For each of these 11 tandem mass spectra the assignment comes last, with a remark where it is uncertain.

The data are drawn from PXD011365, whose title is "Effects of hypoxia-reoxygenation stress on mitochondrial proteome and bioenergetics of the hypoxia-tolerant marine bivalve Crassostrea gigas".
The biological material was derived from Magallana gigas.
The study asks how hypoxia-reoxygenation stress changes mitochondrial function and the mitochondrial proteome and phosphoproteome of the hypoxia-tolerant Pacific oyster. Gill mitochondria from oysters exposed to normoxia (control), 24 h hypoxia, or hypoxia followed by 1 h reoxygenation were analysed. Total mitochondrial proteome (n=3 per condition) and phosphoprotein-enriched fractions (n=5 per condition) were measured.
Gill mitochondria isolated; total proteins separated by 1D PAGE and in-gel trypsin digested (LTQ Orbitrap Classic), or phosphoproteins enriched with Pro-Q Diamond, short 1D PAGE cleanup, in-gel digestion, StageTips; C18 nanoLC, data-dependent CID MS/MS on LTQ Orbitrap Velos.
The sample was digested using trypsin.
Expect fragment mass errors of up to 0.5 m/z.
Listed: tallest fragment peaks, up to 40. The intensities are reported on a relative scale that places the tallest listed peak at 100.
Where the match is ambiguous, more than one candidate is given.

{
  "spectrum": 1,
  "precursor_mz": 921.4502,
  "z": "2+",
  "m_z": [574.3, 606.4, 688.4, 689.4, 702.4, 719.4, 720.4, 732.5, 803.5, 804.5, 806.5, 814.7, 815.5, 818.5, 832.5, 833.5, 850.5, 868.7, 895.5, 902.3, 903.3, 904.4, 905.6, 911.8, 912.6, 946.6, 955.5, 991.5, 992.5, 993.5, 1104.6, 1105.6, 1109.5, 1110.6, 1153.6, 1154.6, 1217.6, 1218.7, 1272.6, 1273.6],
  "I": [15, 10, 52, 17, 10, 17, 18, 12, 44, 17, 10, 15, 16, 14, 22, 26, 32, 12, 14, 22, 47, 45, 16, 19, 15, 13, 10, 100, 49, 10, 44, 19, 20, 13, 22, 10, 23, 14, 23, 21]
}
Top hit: SATSNYLLSTDPTDLSR picked at isotope +1 (0.90)
Calculated mass: 1839.8850 Da
Assignments:
991.5 → y9+
688.4 → y6+
992.5 → y9+ M+1
1104.6 → y10+
803.5 → y7+
850.5 → b8+
833.5 → b8-NH3+
1217.6 → y11+
832.5 → b8-H2O+
1153.6 → b11+
1105.6 → y10+ M+1
720.4 → b7-NH3+
719.4 → b7-H2O+
689.4 → y6+ M+1
804.5 → y7+ M+1
574.3 → y5-NH3+
1218.7 → y11+ M+1
1154.6 → b11+ M+1

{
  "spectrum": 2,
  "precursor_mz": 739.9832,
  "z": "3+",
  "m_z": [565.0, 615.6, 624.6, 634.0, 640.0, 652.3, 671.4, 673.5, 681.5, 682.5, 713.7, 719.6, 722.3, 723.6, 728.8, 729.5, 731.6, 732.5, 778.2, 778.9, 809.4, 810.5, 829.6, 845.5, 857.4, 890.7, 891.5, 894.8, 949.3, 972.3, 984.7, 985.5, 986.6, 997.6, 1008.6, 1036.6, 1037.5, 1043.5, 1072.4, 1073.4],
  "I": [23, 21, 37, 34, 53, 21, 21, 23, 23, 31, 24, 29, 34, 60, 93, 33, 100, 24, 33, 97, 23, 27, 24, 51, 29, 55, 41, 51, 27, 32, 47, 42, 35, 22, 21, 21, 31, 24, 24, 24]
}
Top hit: HLGDVDHGDTVTDYMEEER (0.90)
Calculated mass: 2216.9280 Da
Assignments:
984.7 → y17++
624.6 → b12++
1072.4 → y8+
565.0 → b11-H2O++

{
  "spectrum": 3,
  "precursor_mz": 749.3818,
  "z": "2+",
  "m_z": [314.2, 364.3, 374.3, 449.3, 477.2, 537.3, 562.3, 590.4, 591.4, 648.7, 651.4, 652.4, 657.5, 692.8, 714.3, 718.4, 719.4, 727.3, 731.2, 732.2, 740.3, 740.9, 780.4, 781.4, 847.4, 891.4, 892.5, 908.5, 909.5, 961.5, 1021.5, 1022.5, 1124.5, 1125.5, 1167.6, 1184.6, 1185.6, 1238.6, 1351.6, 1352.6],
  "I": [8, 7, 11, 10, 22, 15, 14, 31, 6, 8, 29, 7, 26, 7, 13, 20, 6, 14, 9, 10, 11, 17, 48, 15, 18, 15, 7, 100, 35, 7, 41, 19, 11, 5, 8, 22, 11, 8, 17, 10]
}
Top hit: LAEYIQENYNIK (0.99)
Calculated mass: 1496.7511 Da
Assignments:
908.5 → y7+
780.4 → y6+
1021.5 → y8+
909.5 → y7+ M+1
590.4 → b5+
651.4 → y5+
657.5 → y10++
477.2 → b4+
1184.6 → y9+
718.4 → b6+
1022.5 → y8+ M+1
847.4 → b7+
1351.6 → b11+
781.4 → y6+ M+1
891.4 → y7-NH3+
537.3 → y4+
562.3 → a5+
1124.5 → b9+
374.3 → y3+
1185.6 → y9+ M+1
740.3 → precursor-H2O++
449.3 → a4+
1352.6 → b11+ M+1
1238.6 → b10+
1167.6 → y9-NH3+
314.2 → b3+
892.5 → y7-NH3+ M+1
961.5 → b8+
652.4 → y5+ M+1
692.8 → y11++
719.4 → b6+ M+1
591.4 → b5+ M+1
1125.5 → b9+ M+1

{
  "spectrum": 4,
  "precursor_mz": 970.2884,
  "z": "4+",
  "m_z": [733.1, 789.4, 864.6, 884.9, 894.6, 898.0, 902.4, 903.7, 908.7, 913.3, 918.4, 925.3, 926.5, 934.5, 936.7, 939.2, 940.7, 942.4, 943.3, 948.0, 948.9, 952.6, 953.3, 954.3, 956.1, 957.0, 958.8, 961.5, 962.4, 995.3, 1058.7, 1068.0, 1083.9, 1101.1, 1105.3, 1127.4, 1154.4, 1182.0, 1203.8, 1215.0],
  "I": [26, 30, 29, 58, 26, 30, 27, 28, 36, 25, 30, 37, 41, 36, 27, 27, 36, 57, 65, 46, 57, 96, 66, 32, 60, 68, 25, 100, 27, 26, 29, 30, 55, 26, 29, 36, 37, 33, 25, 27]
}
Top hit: AQDIGVWFKILDALAQLAVISNAFLIAFTSEFLPR (0.60); else something unlisted (0.40)
Assignments:
942.4 → b17++
1083.9 → b20++
1127.4 → b21++

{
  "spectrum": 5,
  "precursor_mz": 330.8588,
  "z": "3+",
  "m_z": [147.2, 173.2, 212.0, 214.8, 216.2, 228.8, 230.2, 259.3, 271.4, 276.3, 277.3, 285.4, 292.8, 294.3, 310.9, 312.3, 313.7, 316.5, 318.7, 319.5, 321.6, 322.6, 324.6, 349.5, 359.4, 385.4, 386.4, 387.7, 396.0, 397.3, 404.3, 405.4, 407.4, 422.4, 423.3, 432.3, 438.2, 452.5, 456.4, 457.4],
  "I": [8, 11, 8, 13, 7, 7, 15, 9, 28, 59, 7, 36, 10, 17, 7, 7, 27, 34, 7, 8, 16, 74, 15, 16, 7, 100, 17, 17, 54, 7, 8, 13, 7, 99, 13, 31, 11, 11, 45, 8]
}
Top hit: KETPLQFK (0.98)
Calculated mass: 989.5546 Da
Assignments:
422.4 → y3+
276.3 → y2-H2O+ or b5-H2O++
456.4 → b4+
285.4 → b5++
294.3 → y2+
349.5 → b6++
230.2 → a2+
423.3 → y3+ M+1
147.2 → y1+
404.3 → y3-H2O+
457.4 → b4+ M+1
359.4 → b3+
228.8 → b4++

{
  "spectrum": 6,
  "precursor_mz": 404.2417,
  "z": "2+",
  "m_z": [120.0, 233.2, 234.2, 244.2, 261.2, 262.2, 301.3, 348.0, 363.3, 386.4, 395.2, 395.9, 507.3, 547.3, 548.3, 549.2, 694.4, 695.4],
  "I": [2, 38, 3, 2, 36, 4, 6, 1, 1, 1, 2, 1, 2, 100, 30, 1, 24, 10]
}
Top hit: IFFVGPK (0.98)
Calculated mass: 806.4691 Da
Assignments:
547.3 → y5+
233.2 → a2+
261.2 → b2+
548.3 → y5+ M+1
694.4 → y6+
695.4 → y6+ M+1
301.3 → y3+
120.0 → imm F
507.3 → b4+
395.2 → precursor-H2O++
244.2 → y2+

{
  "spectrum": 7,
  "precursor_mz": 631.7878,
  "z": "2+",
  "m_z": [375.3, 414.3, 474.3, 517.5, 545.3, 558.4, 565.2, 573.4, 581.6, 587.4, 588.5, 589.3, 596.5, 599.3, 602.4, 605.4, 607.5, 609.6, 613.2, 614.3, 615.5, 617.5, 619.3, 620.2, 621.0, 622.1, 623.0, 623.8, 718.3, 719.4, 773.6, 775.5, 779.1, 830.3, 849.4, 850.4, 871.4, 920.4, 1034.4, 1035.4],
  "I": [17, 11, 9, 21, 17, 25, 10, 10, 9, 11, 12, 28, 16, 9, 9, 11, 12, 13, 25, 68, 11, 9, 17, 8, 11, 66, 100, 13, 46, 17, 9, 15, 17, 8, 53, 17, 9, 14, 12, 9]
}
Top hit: LDNAMEDVNNK (0.99)
Calculated mass: 1261.5609 Da
Assignments:
623.0 → precursor-H2O++
849.4 → y7+
718.3 → y6+
589.3 → y5+
545.3 → b5+
850.4 → y7+ M+1
375.3 → y3+
719.4 → y6+ M+1
920.4 → y8+
1034.4 → y9+
414.3 → b4+
871.4 → b8-NH3+
474.3 → y4+
1035.4 → y9+ M+1

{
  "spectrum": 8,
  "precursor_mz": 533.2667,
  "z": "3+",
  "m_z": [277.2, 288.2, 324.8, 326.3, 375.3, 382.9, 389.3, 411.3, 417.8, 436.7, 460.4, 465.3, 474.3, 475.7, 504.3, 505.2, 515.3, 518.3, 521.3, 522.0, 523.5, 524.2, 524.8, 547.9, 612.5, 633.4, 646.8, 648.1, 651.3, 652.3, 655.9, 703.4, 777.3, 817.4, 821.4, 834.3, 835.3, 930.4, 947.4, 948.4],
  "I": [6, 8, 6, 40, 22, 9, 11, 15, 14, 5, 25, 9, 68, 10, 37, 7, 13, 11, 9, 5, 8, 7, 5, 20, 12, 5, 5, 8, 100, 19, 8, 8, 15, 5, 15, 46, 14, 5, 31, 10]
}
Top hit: QYDQLEGIFESIR (0.99)
Calculated mass: 1596.7784 Da
Assignments:
651.3 → y5+
474.3 → b8++
834.3 → b7+
326.3 → y5++
504.3 → y4+
947.4 → b8+
375.3 → y3+
547.9 → b9++
652.3 → y5+ M+1
821.4 → y7+
411.3 → y7++
777.3 → b6+
417.8 → b7++
835.3 → b7+ M+1
612.5 → b10++
389.3 → b6++
948.4 → b8+ M+1
475.7 → y8++
465.3 → b8-H2O++
382.9 → y6++
288.2 → y2+
703.4 → b12-H2O++
655.9 → b11++
505.2 → y4+ M+1
633.4 → y5-H2O+
930.4 → b8-NH3+
817.4 → b7-NH3+
646.8 → b11-H2O++

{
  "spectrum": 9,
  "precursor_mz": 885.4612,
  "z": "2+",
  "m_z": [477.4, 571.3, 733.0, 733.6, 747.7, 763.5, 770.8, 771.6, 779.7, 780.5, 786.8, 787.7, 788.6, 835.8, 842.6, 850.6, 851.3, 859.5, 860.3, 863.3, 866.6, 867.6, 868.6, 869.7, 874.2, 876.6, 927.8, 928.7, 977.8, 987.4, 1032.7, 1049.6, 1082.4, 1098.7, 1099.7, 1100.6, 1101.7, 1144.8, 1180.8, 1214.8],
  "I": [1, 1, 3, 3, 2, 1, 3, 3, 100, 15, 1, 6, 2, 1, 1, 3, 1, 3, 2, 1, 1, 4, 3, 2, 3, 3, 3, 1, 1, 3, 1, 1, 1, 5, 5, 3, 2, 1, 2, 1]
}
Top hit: LVPNM[Oxidation]VLTDFQVSYK (0.90)
Calculated mass: 1768.9070 Da
Assignments:
779.7 → y13++
867.6 → b8-NH3+
987.4 → y8+
876.6 → precursor-H2O++

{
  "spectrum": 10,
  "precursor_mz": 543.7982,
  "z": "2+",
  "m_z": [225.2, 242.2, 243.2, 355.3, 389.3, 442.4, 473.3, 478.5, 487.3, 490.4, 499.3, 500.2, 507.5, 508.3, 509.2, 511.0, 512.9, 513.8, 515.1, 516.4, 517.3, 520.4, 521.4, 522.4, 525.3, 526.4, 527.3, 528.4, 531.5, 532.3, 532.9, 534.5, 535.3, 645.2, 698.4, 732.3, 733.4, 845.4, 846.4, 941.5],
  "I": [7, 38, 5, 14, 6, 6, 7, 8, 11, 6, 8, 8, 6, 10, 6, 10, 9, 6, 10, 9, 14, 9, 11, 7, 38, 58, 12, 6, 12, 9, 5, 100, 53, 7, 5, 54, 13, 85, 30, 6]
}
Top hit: IQISQQNQK (0.99)
Calculated mass: 1085.5829 Da | Organism: Magallana gigas
Assignments:
534.5 → precursor-H2O++
845.4 → y7+
732.3 → y6+
242.2 → b2+
846.4 → y7+ M+1
355.3 → b3+
517.3 → y4+
733.4 → y6+ M+1
487.3 → y8++
478.5 → y8-H2O++
499.3 → y4-H2O+
645.2 → y5+
225.2 → b2-NH3+
442.4 → b4+
389.3 → y3+
698.4 → b6+

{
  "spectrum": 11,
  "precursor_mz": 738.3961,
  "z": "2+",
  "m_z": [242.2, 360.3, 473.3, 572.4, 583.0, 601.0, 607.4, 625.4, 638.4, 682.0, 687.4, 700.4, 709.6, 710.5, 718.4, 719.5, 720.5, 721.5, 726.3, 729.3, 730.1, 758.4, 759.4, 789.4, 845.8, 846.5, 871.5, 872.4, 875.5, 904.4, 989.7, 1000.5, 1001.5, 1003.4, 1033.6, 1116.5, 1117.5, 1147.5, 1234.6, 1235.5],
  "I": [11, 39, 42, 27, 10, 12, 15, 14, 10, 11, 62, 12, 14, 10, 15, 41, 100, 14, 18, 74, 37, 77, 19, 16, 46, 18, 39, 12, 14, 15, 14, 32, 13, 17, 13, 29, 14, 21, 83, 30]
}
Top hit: LQSFELADVLGQR (0.99)
Calculated mass: 1474.7780 Da
Assignments:
1234.6 → y11+
758.4 → y7+
729.3 → precursor-H2O++
687.4 → y6+
473.3 → y4+
871.5 → y8+
360.3 → y3+
1000.5 → y9+
1235.5 → y11+ M+1
1116.5 → b10+
572.4 → y5+
1147.5 → y10+
759.4 → y7+ M+1
1003.4 → b9+
789.4 → b7+
718.4 → b6+
904.4 → b8+
1117.5 → b10+ M+1
1001.5 → y9+ M+1
872.4 → y8+ M+1
700.4 → b6-H2O+
242.2 → b2+
682.0 → y12++